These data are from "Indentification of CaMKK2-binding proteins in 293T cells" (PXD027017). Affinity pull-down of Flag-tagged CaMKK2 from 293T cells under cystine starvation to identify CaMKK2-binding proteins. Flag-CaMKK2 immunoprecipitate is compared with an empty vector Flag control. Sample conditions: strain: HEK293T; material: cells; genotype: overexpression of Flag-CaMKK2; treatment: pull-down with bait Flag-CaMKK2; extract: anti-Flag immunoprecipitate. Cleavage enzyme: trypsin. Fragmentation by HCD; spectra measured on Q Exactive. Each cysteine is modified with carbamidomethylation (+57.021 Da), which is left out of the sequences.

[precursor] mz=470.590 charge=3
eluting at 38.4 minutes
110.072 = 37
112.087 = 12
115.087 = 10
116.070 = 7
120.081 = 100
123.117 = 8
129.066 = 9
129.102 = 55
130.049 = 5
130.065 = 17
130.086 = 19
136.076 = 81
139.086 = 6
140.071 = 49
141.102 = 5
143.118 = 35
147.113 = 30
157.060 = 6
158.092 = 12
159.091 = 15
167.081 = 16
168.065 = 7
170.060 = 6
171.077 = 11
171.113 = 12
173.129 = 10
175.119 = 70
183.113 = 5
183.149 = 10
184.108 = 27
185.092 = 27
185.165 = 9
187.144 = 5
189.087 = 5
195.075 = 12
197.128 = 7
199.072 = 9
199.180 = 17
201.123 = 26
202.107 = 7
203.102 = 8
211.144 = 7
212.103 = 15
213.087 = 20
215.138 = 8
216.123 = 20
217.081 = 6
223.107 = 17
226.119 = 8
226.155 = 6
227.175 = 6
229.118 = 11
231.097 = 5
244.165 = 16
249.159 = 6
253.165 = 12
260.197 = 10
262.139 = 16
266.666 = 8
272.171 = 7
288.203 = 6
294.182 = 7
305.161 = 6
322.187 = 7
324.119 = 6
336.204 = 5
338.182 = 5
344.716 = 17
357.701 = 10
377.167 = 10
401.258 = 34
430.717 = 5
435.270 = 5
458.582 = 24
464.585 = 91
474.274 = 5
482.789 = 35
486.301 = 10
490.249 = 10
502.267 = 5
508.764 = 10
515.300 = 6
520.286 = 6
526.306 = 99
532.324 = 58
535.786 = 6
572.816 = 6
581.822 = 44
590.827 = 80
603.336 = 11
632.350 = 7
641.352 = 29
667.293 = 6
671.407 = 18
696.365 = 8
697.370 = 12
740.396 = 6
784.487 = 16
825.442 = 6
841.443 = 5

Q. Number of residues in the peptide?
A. Peptide length = 11 residues.

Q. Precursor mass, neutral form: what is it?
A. 1408.748 Da, which is the difference m/z − 1.00728 multiplied by 3.

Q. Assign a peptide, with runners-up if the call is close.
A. QTESYLRPLFR
Confidence in the match: very high

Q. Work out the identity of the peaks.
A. 175.119 [y1]; 322.187 [y2]; 435.270 [y3]; 532.324 [y4]; 266.666 [y4^2+]; 344.716 [y5^2+]; 401.258 [y6^2+]; 482.789 [y7^2+]; 526.306 [y8^2+]; 590.827 [y9^2+]; 641.352 [y10^2+]; 158.092 [y1-17]; 305.161 [y2-17]; 515.300 [y4-17]; 336.204 [y5-17^2+]; 784.487 [y6-17]; 474.274 [y7-17^2+]; 581.822 [y9-18^2+]; 632.350 [y10-18^2+]; 212.103 [b2-18]; 213.087 [b2-17]; 430.717 [b7-18^2+]; 535.786 [b9-18^2+]; 464.585 [p-18^3+]; 183.149 [internal PL-28]; 189.087 [internal ES-28]; 199.072 [internal ES-18]; 203.102 [internal TE-28]; 211.144 [internal PL]; 217.081 [internal ES]; 231.097 [internal TE]; 520.286 [internal SYLR]; 112.087 [imm R-17]; 120.081 [imm F]; 136.076 [imm Y]